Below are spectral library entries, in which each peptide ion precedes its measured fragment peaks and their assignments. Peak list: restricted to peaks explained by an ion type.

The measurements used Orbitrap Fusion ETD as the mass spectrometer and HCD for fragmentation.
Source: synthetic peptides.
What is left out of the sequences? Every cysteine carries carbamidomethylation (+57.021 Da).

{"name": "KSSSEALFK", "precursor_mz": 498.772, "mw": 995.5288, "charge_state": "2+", "msms": [[868.440, 999, "y8"], [129.102, 954, "y1-H2O"], [490.260, 585, "prec-NH3²⁺"], [147.113, 358, "y1"], [781.407, 348, "y7"], [294.180, 265, "y2"], [703.360, 227, "b7"], [850.429, 225, "b8"], [130.086, 160, "y1-NH3"], [120.081, 157, "immonium F"], [694.373, 98, "y6"], [478.306, 86, "y4"], [590.279, 85, "b6"], [216.134, 68, "b2"], [407.262, 52, "y3"], [198.124, 32, "b2-H2O"], [832.425, 29, "b8-H2O"], [695.368, 29, "y6 isotope"], [101.107, 26, "a1"], [276.170, 26, "y2-H2O"], [607.340, 24, "y5"], [686.330, 24, "b7-NH3"], [199.108, 24, "b2-NH3"], [102.055, 21, "immonium E"]]}
Confidence: secure

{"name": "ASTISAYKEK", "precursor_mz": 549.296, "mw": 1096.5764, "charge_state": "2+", "msms": [[725.382, 999, "y6"], [242.113, 379, "b3-H2O"], [461.255, 332, "y8-H2O²⁺"], [838.467, 280, "y7"], [470.261, 218, "y8²⁺"], [513.776, 206, "y9²⁺"], [939.514, 183, "y8"], [187.144, 167, "internal-TI-CO"], [638.350, 163, "y5"], [129.102, 128, "y1-H2O"], [540.291, 107, "prec-H2O²⁺"], [567.313, 102, "y4"], [260.124, 93, "b3"], [159.076, 88, "b2"], [355.197, 86, "b4-H2O"], [131.081, 72, "a2"], [419.737, 65, "y7²⁺"], [404.249, 64, "y3"], [147.113, 59, "y1"], [215.139, 58, "internal-TI"], [276.155, 46, "y2"], [292.165, 42, "internal-YK"], [707.372, 40, "y6-H2O"], [345.212, 39, "a4"], [373.208, 37, "b4"], [284.160, 34, "internal-STI-H2O"], [258.145, 33, "y2-H2O"], [504.773, 27, "y9-H2O²⁺"], [951.479, 27, "b9"], [1026.551, 26, "y9"], [130.086, 24, "y1-NH3"], [197.128, 23, "internal-TI-H2O"], [363.195, 20, "y6²⁺"], [450.232, 20, "internal-SAYK"], [189.086, 19, "internal-ST"], [442.231, 17, "b5-H2O"], [302.172, 17, "internal-STI"], [492.249, 15, "internal-AYKE"], [820.454, 13, "y7-H2O"]]}
Confidence: secure

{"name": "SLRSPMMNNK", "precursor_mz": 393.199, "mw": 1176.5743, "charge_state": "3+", "msms": [[129.102, 999, "y1-H2O"], [506.239, 667, "y4"], [271.158, 536, "b5²⁺"], [444.257, 523, "b4"], [173.128, 491, "a2"], [147.112, 481, "y1"], [375.198, 309, "y3"], [130.086, 290, "y1-NH3"], [261.155, 263, "y2"], [201.124, 243, "b2"], [104.053, 185, "immonium M"], [262.153, 150, "b5-H2O²⁺"], [244.130, 131, "y2-NH3"], [416.259, 130, "a4"], [357.223, 128, "b3"], [637.281, 112, "y5"]]}
Confidence: secure

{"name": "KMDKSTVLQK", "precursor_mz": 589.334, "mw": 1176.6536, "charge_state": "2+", "msms": [[129.102, 999, "y1-H2O"], [580.828, 787, "prec-NH3²⁺"], [147.113, 522, "y1"], [918.523, 505, "y8"], [1049.568, 505, "y9"], [903.495, 392, "b8"], [580.323, 296, "prec-H2O²⁺"], [525.285, 289, "y9²⁺"], [258.144, 284, "y2-NH3"], [675.401, 272, "y6"], [275.171, 246, "y2"], [1031.566, 243, "b9"], [375.168, 221, "b3"], [790.412, 210, "b7"], [803.509, 205, "y7"], [130.087, 186, "y1-NH3"], [388.256, 172, "y3"], [1032.547, 156, "y9-NH3"], [257.161, 156, "y2-H2O"], [503.266, 129, "b4"], [260.144, 127, "b2"], [516.283, 125, "b9²⁺"], [242.151, 56, "internal-LQ"], [507.770, 53, "b9-NH3²⁺"], [201.123, 51, "internal-TV"], [104.053, 44, "immonium M"], [101.107, 42, "a1"], [487.324, 36, "y4"]]}
Confidence: secure

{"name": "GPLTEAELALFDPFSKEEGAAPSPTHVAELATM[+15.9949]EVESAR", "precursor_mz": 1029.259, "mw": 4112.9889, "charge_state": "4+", "msms": [[970.976, 999, "y18²⁺"], [1025.490, 708, "prec-NH3⁴⁺ 2nd isotope"], [1087.543, 588, "b21²⁺"], [1025.239, 565, "prec-NH3⁴⁺ isotope"], [1078.510, 519, "b21-H2O²⁺"], [1206.575, 462, "y34³⁺ isotope"], [1024.987, 431, "prec-NH3⁴⁺"], [1070.527, 430, "y21²⁺"], [953.460, 394, "y27³⁺ isotope"], [953.139, 317, "y27³⁺"], [988.481, 300, "b18²⁺ isotope"], [1006.495, 292, "y19²⁺"], [987.994, 229, "b18²⁺"], [991.486, 213, "y28³⁺"], [1024.735, 206, "prec-H2O⁴⁺"], [882.440, 197, "b9"], [1101.854, 193, "y31³⁺"], [1282.929, 190, "y36³⁺"], [811.409, 186, "b8"], [1040.486, 176, "y29³⁺"], [1206.244, 176, "y34³⁺"], [938.425, 172, "y8"], [995.525, 156, "b10"], [962.458, 155, "y18-NH3²⁺"], [462.228, 148, "y4"], [923.458, 147, "b17²⁺"], [1078.175, 141, "y30³⁺"], [939.440, 131, "y8 isotope"], [1139.552, 130, "y32³⁺"], [1322.638, 128, "y12"], [333.185, 128, "y3"], [1009.472, 128, "y9"], [1135.027, 124, "y22²⁺"], [1257.625, 119, "b12"], [268.165, 97, "b3"], [878.925, 72, "y16²⁺"], [690.334, 69, "y6"], [1179.584, 68, "b23²⁺"]]}
Confidence: secure

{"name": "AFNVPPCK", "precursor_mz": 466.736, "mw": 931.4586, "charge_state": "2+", "msms": [[501.248, 999, "y4"], [191.118, 358, "a2"], [333.155, 219, "b3"], [120.081, 208, "immonium F"], [219.113, 162, "b2"], [714.359, 160, "y6"], [186.123, 96, "internal-NV-CO"], [600.318, 89, "y5"], [262.118, 68, "internal-FN"], [697.331, 50, "y6-NH3"], [307.143, 41, "y2"], [129.102, 40, "y1-H2O"], [483.238, 38, "y4-H2O"], [214.118, 30, "internal-NV"], [147.113, 29, "y1"], [432.225, 23, "b4"], [355.143, 22, "internal-PPC"], [844.408, 17, "y7-NH3"], [258.090, 15, "internal-PC"], [305.161, 13, "a3"], [130.086, 12, "y1-NH3"], [458.245, 11, "internal-FNVP"]]}
Confidence: secure